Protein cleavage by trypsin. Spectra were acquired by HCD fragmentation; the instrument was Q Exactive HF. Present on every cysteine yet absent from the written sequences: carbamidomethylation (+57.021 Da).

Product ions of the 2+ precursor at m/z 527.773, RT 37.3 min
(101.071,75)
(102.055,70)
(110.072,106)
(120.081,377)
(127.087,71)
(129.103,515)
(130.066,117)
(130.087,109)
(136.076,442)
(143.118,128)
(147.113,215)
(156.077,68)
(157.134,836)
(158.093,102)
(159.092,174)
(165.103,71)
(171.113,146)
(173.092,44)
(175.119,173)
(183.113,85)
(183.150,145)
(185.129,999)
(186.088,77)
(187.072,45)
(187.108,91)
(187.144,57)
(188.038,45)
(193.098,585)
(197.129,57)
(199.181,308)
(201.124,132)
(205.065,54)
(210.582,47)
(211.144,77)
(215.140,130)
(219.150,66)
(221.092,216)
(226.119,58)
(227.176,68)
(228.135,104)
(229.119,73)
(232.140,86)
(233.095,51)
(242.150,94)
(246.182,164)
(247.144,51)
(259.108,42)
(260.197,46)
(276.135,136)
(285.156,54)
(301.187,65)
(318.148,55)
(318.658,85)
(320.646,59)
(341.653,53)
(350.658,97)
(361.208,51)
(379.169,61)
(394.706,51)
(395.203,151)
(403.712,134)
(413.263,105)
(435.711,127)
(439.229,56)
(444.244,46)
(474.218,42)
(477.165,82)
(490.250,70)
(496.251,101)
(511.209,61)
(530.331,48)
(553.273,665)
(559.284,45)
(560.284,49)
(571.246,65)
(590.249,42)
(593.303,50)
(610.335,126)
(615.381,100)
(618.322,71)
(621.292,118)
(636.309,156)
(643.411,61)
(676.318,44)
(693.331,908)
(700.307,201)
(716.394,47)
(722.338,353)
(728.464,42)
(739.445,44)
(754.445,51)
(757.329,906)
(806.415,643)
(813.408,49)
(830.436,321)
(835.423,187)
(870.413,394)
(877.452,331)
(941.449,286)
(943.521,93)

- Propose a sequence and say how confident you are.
  IALGM[+15.9949]GTYGR
Conf.: 99%

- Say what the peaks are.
  136.076  imm Y
157.134  a2
158.093  y1-NH3
175.119  y1
185.129  b2
232.140  y2
242.150  ALG internal
318.148  LGM[+15.9949] internal
318.658  y6-CH4SO 2+
341.653  y6-H2O 2+
350.658  y6 2+
379.169  y7 2+
395.203  y3
403.712  y8-CH4SO 2+
435.711  y8 2+
496.251  y4
553.273  y5
636.309  y6-CH4SO
693.331  y7-CH4SO
700.307  y6
757.329  y7
806.415  y8-CH4SO
870.413  y8
877.452  y9-CH4SO
941.449  y9

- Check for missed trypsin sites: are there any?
  None were missed.